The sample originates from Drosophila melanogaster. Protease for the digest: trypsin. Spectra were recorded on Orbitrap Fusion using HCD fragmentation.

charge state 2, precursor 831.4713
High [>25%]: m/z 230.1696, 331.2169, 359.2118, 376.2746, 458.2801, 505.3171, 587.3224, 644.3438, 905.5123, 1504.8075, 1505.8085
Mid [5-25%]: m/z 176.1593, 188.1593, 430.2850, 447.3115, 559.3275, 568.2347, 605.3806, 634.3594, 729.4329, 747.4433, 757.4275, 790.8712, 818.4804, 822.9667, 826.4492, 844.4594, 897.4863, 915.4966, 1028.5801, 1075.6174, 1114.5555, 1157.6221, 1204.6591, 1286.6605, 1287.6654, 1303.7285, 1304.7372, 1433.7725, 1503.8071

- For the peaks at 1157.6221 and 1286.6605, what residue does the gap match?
  The distance between the peaks is 129.0384, which fits the residue mass of glutamate (E), 129.0426.

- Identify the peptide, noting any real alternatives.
  1) (tmt)-EVEGLSALEEK(tmt), near certain

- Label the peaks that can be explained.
  230.1696	whole tag
331.2169	a1+
359.2118	b1+
376.2746	y1+
430.2850	a2+
458.2801	b2+
505.3171	y2+
559.3275	a3+
587.3224	b3+
634.3594	y3+
644.3438	b4+
729.4329	y4-H2O+
747.4433	y4+
757.4275	b5+
818.4804	y5+
826.4492	b6-H2O+
844.4594	b6+
897.4863	b7-H2O+
905.5123	y6+
915.4966	b7+
1028.5801	b8+
1075.6174	y8+
1157.6221	b9+
1204.6591	y9+
1286.6605	b10+
1287.6654	b10+ 13C
1303.7285	y10+
1304.7372	y10+ 13C

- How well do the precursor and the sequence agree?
  Calculation gives m/z 831.4717, hence an error of -0.5 ppm.